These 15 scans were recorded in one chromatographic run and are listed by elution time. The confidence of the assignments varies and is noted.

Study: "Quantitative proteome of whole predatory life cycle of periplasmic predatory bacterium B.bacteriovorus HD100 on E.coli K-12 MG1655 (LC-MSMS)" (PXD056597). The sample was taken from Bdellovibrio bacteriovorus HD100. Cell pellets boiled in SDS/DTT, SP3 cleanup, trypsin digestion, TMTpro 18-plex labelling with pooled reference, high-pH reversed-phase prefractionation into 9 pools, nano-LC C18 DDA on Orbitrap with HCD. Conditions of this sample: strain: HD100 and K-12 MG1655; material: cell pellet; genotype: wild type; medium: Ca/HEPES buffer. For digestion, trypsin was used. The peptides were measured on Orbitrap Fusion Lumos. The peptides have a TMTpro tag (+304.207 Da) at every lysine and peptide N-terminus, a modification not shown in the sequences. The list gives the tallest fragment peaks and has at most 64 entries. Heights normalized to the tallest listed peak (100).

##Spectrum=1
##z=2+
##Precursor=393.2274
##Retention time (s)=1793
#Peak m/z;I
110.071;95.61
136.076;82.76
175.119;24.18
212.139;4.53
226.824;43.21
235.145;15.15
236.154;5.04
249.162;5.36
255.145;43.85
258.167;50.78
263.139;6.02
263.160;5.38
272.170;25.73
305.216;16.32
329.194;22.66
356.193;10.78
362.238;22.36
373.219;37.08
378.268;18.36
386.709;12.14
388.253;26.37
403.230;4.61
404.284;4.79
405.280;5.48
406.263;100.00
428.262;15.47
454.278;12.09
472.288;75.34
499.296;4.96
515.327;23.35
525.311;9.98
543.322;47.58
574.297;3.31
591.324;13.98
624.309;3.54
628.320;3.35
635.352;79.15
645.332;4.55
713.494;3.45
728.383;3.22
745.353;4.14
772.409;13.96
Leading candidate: no peptide assigned

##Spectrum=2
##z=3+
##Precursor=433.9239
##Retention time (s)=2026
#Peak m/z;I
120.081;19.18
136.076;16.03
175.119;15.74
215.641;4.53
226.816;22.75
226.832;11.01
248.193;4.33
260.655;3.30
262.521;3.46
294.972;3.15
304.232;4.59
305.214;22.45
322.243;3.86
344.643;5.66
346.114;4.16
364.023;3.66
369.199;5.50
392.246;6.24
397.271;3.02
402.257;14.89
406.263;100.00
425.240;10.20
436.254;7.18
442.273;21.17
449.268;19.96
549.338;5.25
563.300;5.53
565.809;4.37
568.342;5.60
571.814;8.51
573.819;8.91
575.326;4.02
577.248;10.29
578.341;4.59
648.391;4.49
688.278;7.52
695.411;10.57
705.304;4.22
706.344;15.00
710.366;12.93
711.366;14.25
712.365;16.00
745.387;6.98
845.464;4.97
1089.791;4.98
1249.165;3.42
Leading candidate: no peptide assigned

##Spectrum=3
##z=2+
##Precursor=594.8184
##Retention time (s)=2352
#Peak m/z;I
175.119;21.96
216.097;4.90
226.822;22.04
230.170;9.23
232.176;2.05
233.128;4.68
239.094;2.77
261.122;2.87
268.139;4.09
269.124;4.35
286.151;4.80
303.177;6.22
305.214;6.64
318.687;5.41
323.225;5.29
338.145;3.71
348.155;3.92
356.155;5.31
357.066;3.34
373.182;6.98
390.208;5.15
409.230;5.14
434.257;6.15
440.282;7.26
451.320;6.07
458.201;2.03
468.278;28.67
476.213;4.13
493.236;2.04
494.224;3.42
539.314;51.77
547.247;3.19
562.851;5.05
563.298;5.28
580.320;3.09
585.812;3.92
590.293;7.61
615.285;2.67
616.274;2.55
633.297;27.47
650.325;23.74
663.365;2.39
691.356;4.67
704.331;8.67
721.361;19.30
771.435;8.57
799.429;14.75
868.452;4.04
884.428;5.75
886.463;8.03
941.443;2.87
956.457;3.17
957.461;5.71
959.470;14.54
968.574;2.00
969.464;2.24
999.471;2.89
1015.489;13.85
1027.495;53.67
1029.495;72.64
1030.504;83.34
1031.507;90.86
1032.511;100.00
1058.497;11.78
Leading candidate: YAPYSQR, fairly confident, 85%; or something unlisted, doubtful, 15%
Precursor mass error: -3.1 ppm; Explained intensity: 30%; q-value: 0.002; Source protein: MOSC domain-containing protein (Bd2347, Q6MKP1); Species: Bdellovibrio bacteriovorus; Residues whose order the peaks leave open: P3-Y4
Explained peaks:
| m/z | ion |
|---|---|
| 175.12 | y1 |
| 286.15 | y2-NH3 |
| 303.18 | y2 |
| 305.21 | cleaved tag |
| 348.16 | PYS internal |
| 373.18 | y3-NH3 |
| 390.21 | y3 |
| 440.28 | a1 |
| 468.28 | b1 |
| 476.21 | PYSQ internal |
| 539.31 | b2 |
| 585.81 | prec-H2O++ |
| 633.30 | y5-NH3 |
| 650.33 | y5 |
| 704.33 | y6-NH3 |
| 721.36 | y6 |
| 771.44 | a4 |
| 799.43 | b4 |
| 868.45 | b5-H2O |
| 886.46 | b5 |

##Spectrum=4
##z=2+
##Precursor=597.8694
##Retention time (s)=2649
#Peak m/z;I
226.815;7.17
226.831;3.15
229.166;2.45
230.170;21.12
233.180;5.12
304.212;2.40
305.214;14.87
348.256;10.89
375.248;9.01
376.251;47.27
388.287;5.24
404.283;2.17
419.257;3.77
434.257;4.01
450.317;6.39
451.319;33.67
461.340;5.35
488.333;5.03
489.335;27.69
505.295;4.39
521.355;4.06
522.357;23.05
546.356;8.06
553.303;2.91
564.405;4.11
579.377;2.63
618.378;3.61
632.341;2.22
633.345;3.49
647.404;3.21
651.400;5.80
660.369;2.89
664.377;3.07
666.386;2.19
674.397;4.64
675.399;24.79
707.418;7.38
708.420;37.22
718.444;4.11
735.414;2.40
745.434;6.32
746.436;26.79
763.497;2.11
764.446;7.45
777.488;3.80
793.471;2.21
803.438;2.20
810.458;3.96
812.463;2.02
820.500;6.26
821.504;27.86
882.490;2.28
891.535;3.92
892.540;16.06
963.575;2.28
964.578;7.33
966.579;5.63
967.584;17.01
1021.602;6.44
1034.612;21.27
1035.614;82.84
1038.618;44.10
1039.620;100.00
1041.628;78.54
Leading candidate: unknown

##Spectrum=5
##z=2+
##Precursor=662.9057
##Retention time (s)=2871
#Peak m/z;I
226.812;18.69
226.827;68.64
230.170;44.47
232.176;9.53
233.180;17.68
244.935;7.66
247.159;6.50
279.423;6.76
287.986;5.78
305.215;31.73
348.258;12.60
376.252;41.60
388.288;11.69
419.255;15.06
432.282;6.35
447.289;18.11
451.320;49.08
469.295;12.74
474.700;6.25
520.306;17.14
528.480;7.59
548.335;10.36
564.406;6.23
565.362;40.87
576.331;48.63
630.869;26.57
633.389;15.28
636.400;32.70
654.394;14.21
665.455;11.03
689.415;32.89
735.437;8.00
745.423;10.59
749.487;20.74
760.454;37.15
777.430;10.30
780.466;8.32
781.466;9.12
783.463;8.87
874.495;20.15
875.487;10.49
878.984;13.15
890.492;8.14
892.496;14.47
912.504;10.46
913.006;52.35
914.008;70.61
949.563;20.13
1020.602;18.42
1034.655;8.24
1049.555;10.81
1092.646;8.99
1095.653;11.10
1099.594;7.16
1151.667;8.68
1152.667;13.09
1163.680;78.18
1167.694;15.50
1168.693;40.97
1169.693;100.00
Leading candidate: AAELANK, fairly confident, 90%
Precursor mass error: -2.9 ppm; Explained intensity: 33%; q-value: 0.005; Source protein: Putative kinase (Bd3162, Q6MIJ4); Species: Bdellovibrio bacteriovorus; Residues whose order the peaks leave open: none
Explained peaks:
| m/z | ion |
|---|---|
| 305.22 | cleaved tag |
| 348.26 | a1 |
| 376.25 | b1 |
| 447.29 | b2 |
| 451.32 | y1 |
| 548.34 | a3 |
| 565.36 | y2 |
| 576.33 | b3 |
| 636.40 | y3 |
| 654.39 | prec-NH3++ |
| 689.42 | b4 |
| 749.49 | y4 |
| 760.45 | b5 |
| 874.50 | b6 |
| 949.56 | y6 |

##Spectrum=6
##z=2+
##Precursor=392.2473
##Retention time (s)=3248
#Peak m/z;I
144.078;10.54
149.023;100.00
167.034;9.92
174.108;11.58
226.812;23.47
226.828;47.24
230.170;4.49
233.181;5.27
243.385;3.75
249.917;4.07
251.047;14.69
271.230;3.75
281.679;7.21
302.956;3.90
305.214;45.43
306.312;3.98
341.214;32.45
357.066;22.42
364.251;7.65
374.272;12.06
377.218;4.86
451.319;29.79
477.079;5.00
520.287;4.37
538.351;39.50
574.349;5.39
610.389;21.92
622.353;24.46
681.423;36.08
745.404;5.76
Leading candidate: unidentified

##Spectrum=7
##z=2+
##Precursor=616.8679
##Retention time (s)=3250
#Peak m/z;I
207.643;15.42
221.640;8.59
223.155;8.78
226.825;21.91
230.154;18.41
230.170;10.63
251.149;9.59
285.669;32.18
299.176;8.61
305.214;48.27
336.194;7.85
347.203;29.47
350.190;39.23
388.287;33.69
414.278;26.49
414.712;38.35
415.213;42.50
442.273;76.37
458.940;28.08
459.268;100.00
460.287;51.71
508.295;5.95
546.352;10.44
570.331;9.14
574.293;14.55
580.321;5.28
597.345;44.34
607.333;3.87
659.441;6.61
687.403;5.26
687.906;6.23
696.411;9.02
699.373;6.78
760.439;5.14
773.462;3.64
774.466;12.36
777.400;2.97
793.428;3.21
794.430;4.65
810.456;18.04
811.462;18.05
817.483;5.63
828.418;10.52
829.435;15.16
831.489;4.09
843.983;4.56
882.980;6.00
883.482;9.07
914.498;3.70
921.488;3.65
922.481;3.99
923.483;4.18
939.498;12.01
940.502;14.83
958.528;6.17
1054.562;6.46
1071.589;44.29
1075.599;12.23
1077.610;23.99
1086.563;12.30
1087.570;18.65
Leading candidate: no confident match
Several fragments fit a peptide of similar m/z: HQEELKFENVHLATR, 4+, precursor 615.60. Ions: y3 347.20, y4 460.29, b2 570.33, y5 597.35, y6 696.41, b3 699.37, y7 810.46, b4 828.42, y8 939.50, y9 1086.56

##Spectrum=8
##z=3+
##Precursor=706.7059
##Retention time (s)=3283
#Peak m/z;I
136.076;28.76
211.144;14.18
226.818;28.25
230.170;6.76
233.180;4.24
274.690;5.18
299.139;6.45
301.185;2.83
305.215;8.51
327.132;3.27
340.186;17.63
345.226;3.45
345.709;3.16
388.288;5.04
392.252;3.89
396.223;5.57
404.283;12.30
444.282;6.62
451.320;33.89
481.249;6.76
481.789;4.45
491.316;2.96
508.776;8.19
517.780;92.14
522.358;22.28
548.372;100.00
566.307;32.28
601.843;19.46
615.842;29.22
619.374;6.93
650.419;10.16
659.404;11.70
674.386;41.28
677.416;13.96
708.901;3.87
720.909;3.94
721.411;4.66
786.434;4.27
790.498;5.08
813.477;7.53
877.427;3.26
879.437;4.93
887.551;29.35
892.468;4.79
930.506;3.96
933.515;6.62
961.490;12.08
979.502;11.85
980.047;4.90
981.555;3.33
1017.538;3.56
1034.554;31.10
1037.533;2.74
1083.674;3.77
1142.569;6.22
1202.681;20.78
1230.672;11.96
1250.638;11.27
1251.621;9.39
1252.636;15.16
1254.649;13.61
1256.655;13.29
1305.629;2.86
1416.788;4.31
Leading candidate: no reliable match
Several fragments fit a peptide of similar m/z: RVGNSTDPVPLEPK, 3+, precursor 706.41. Ions: y1 451.32, y2 548.37, y3 677.42, y4 790.50, y5 887.55, b7 1034.55, y7 1083.67, b9 1230.67

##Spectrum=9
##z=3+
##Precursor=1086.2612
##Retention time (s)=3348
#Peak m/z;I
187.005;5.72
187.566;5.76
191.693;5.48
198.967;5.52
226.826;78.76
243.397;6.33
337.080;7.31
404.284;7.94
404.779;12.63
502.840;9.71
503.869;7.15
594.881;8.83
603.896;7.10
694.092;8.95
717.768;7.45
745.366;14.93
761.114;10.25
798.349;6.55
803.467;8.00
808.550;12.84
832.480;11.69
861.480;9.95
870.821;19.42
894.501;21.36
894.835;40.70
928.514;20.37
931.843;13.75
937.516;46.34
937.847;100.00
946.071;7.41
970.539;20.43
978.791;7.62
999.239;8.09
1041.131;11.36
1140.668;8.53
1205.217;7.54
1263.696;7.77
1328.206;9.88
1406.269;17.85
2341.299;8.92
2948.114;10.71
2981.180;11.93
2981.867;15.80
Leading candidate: none found

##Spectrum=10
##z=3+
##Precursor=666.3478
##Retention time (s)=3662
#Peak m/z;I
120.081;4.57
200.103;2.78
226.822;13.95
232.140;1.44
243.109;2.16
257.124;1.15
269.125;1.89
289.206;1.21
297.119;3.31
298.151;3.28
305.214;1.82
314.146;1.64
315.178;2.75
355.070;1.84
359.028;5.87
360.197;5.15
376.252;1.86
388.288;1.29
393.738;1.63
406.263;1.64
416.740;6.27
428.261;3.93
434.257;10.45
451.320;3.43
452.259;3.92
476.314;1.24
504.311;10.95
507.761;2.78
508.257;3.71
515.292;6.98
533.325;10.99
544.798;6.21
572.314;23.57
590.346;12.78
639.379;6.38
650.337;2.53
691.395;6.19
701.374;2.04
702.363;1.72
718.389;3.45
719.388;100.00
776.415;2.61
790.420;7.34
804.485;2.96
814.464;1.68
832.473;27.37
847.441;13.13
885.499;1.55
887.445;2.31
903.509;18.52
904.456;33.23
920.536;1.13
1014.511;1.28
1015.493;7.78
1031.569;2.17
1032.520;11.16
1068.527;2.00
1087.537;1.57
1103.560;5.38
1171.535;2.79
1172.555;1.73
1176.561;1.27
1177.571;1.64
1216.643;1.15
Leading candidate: unidentified

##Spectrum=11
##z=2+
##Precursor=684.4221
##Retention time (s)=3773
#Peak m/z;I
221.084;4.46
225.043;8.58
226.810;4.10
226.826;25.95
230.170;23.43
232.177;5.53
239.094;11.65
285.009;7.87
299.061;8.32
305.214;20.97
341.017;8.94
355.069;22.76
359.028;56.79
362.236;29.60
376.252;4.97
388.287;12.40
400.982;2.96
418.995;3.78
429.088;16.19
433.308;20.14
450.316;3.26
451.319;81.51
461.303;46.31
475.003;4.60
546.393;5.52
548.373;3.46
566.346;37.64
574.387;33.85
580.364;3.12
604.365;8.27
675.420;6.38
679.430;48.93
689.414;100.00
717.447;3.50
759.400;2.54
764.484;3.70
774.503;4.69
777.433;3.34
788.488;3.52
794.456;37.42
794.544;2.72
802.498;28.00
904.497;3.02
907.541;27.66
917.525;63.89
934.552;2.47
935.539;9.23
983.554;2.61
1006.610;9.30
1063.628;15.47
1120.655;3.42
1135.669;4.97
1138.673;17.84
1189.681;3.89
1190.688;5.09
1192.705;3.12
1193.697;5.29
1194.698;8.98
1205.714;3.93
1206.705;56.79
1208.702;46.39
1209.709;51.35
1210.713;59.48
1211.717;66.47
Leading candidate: GVIDIDK, fairly confident, 95%
Precursor mass error: -1.5 ppm; Explained intensity: 49%; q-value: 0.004; Source protein: Fructose-1,6-bisphosphatase (glpX, Q6MLT6); Species: Bdellovibrio bacteriovorus; Residues whose order the peaks leave open: none
Explained peaks:
| m/z | ion |
|---|---|
| 305.21 | cleaved tag |
| 362.24 | b1 |
| 433.31 | a2 |
| 451.32 | y1 |
| 461.30 | b2 |
| 546.39 | a3 |
| 566.35 | y2 |
| 574.39 | b3 |
| 675.42 | prec-H2O++ |
| 679.43 | y3 |
| 689.41 | b4 |
| 774.50 | a5 |
| 777.43 | y4-NH3 |
| 794.46 | y4 |
| 802.50 | b5 |
| 907.54 | y5 |
| 917.53 | b6 |
| 1006.61 | y6 |

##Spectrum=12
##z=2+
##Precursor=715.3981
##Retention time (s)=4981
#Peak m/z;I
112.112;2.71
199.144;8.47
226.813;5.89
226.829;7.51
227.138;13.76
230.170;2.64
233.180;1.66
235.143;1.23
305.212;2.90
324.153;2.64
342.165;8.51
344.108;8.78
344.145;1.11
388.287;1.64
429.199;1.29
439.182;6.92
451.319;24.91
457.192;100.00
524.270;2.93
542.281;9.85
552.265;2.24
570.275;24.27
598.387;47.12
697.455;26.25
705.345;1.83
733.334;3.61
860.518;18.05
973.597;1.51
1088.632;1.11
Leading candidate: unassigned

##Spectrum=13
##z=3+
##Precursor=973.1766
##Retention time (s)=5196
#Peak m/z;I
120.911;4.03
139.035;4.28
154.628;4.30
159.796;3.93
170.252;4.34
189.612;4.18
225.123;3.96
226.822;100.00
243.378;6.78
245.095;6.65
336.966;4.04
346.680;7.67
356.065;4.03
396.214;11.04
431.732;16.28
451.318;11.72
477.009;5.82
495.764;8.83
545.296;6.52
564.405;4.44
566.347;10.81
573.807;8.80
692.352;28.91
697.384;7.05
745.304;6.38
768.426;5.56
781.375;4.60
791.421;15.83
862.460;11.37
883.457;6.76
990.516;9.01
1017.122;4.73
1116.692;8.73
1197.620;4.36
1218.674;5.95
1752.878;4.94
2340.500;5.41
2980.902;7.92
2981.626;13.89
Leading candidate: none found

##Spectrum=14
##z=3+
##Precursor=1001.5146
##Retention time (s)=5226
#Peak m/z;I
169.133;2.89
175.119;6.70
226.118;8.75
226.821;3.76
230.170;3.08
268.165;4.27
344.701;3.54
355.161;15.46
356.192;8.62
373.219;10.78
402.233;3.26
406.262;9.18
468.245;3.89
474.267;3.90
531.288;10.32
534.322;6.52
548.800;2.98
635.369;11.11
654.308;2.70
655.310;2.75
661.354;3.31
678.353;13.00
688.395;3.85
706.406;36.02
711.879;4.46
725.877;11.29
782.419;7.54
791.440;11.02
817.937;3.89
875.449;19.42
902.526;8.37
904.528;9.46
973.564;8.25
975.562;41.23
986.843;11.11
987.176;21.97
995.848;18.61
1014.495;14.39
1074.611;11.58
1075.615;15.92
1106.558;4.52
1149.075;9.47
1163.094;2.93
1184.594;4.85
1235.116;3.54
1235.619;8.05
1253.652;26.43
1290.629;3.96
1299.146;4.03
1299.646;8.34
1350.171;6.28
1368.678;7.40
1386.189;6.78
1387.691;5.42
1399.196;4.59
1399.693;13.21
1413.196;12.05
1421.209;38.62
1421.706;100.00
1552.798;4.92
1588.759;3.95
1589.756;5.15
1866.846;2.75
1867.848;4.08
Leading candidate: not identified

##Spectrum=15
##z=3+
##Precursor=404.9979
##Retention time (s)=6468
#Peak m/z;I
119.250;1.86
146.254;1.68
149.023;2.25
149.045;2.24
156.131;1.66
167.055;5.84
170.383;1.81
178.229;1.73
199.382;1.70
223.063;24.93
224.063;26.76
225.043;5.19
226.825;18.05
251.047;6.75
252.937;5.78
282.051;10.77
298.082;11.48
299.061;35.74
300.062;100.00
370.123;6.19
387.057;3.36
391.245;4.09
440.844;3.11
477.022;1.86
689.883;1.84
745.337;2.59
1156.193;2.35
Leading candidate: unidentified